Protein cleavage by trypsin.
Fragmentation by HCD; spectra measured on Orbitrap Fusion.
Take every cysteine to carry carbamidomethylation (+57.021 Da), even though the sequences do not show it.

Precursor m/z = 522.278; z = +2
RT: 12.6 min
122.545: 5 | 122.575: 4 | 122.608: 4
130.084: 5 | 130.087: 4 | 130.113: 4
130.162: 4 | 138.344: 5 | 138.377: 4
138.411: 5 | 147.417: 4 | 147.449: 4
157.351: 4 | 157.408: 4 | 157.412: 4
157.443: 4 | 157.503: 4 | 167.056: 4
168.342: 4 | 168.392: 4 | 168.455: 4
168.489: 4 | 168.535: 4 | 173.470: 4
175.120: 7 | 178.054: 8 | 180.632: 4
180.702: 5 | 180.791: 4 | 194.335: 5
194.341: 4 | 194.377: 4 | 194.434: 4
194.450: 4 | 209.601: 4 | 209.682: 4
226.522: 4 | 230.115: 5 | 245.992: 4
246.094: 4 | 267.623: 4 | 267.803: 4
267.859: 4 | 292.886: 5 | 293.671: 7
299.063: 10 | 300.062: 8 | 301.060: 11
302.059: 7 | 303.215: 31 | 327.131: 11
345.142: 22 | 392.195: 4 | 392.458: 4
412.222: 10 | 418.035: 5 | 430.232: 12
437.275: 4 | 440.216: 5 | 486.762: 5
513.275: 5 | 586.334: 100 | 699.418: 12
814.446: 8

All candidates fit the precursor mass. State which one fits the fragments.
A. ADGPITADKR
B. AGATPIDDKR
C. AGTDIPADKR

Best fit: C

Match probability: 99%
Assigned peaks: 175.120 [y1], 230.115 [b3], 293.671 [y5^2+], 303.215 [y2], 327.131 [b4-H2O], 345.142 [b4], 412.222 [PADK internal], 440.216 [b5-H2O], 486.762 [y9^2+], 513.275 [parent-H2O^2+], 586.334 [y5], 699.418 [y6], 814.446 [y7]